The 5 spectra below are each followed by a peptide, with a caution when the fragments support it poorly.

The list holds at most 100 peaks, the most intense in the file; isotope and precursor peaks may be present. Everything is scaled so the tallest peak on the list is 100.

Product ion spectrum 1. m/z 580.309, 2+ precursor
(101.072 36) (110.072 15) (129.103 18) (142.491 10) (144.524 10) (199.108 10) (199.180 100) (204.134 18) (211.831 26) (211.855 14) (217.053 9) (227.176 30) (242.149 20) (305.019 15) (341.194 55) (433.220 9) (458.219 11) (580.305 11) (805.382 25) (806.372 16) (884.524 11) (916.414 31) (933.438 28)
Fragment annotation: 204.134 -> y2 +GK, 341.194 -> y3 +H, 805.382 -> y7, 933.438 -> y8 +Q, 227.176 -> b2 +LL, 129.103 -> y1-H2O, 916.414 -> y8-NH3, 458.219 -> y8-H2O^2, 199.180 -> a2, 580.305 -> precursor^2, 242.149 -> int(LQ), 101.072 -> imm. Q, 110.072 -> imm. H
Shortlist: {"LLQYDSVHGK": "85%", "anything else": "15%"}
Elemental formula: C52H82N14O16
Monoisotopic mass: 1158.6033 Da
Bonds covered: 4 of 9
Organism: Bacillus subtilis
Specificity: one end was not made by the enzyme
Order not shown by the fragments: Y4-V7, G9-K10

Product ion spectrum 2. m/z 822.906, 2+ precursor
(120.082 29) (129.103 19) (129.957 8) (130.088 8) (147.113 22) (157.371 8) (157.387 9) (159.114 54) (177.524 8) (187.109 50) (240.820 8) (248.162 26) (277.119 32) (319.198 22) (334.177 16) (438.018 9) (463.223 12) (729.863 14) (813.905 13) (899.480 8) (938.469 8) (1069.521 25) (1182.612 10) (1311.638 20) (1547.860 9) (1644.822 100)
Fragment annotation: 147.113 -> y1 +K, 248.162 -> y2 +T, 319.198 -> y3 +A, 1069.521 -> y10, 1182.612 -> y11 +I, 1311.638 -> y12 +E, 729.863 -> y13^2 +F, 187.109 -> b2 +SV, 334.177 -> b3 +F, 463.223 -> b4 +E, 129.103 -> y1-H2O, 130.088 -> y1-NH3, 159.114 -> a2, 813.905 -> precursor-H2O^2, 1644.822 -> precursor, 277.119 -> int(FE), 120.082 -> imm. F
Shortlist: {"SVFEISDEINGLATK plus a sodium ion in place of a proton (+21.982 Da), site not determined": "90%"}
Organism: Bacillus subtilis

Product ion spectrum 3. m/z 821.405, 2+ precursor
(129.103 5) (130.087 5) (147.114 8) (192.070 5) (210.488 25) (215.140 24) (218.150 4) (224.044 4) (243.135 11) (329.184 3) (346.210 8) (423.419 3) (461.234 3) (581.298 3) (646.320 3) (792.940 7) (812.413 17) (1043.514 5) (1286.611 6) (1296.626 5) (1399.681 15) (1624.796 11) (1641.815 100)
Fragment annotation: 147.114 -> y1 +K, 218.150 -> y2 +A, 346.210 -> y3 +Q, 461.234 -> y4 +D, 646.320 -> y6 +GQ, 1286.611 -> y11, 1399.681 -> y12 +L, 243.135 -> b2 +EI, 1296.626 -> b11, 129.103 -> y1-H2O, 130.087 -> y1-NH3, 329.184 -> y3-NH3, 215.140 -> a2, 812.413 -> precursor-H2O^2, 1641.815 -> precursor
Shortlist: {"EILNEYVIGQDQAK, carrying a sodium ion in place of a proton (+21.982 Da) at an undetermined site": "90%"}
Organism: Bacillus subtilis

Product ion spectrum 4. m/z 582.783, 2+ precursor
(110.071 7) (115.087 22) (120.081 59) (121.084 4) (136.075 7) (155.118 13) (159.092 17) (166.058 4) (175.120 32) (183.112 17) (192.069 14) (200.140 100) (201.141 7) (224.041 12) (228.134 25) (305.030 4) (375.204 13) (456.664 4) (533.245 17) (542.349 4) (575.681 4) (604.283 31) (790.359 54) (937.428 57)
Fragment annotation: 175.120 -> y1 +R, 533.245 -> y4 +GWD, 604.283 -> y5 +A, 790.359 -> y6 +W, 937.428 -> y7 +F, 228.134 -> b2 +NL, 375.204 -> b3 +F, 200.140 -> a2, 120.081 -> imm. F, 159.092 -> imm. W, 121.084 -> imm. F M+1, 201.141 -> a2 M+1
Shortlist: {"NLFWAGWDR": "99%"}
Elemental formula: C56H73N15O13
Monoisotopic mass: 1163.5512 Da
Bonds covered: 5 of 8
Specificity: one end was not made by the enzyme
Order not shown by the fragments: N1-L2, G6-D8

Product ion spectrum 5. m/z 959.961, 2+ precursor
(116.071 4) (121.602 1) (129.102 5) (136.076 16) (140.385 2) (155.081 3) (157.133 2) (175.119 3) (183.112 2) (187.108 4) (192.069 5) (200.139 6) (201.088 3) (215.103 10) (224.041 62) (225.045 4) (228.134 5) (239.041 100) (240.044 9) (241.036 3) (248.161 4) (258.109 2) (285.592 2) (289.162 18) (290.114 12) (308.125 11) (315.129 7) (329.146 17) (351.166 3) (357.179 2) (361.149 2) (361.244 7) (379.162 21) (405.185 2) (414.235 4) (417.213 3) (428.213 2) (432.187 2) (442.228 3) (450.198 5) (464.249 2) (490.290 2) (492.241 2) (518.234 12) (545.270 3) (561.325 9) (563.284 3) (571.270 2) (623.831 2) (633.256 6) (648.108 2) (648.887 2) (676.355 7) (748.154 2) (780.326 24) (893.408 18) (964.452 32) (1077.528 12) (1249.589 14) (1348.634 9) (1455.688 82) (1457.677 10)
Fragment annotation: 248.161 -> y2 +TK, 361.244 -> y3 +L, 490.290 -> y4 +E, 561.325 -> y5 +A, 1249.589 -> y11, 1348.634 -> y12 +V, 215.103 -> b2 +AE[+14.0157], 329.146 -> b3 +N, 442.228 -> b4 +L, 571.270 -> b5 +E, 129.102 -> y1-H2O, 187.108 -> a2, 414.235 -> a4
Shortlist: {"AE[+14.0157]NLEVSDEEVEAELTK": "35%", "AENLE[+14.0157]VSDEEVEAELTK": "5%", "anything else": "60%"}
These differ only in where the modification sits.

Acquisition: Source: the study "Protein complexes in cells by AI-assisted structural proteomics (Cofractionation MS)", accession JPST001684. The sample was prepared from Bacillus subtilis subsp. subtilis str. 168. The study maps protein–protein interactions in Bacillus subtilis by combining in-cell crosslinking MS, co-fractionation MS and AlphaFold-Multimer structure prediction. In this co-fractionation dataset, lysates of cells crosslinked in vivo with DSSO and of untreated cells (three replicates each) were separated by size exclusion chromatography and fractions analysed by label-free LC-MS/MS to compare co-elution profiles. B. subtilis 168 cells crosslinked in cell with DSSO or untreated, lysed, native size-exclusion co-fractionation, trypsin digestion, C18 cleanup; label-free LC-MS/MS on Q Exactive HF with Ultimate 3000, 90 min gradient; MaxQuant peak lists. The peptides result from digestion with trypsin.